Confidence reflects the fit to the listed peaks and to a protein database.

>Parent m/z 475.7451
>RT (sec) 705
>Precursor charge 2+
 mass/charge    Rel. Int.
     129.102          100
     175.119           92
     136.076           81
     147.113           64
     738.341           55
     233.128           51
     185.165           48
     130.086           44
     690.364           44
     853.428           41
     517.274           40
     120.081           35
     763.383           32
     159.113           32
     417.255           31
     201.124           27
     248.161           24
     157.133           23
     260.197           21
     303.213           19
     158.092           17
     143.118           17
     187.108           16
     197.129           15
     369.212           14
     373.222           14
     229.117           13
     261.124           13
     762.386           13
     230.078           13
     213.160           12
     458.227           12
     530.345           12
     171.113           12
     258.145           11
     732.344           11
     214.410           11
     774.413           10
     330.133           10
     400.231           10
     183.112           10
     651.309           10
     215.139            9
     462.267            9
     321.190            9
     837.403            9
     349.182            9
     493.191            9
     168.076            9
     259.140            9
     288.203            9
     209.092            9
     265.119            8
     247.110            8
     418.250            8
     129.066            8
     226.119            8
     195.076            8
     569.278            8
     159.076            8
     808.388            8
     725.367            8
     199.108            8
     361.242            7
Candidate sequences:
- PYAEEITK, probability 0.98
Modified residues: none
Theoretical neutral mass: 949.4757 Da
Interpreted peaks: 129.10 is y(1)-H2O | 130.09 is y(1)-NH3 | 136.08 is imm(Y) | 147.11 is y(1) | 233.13 is a(2) | 248.16 is y(2) | 261.12 is b(2) | 361.24 is y(3) | 493.19 is int(YAEE) | 690.36 is y(6) | 853.43 is y(7)

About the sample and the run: Digestion of the proteins employed trypsin. The instrument was Q Exactive HF, and the fragmentation method was HCD.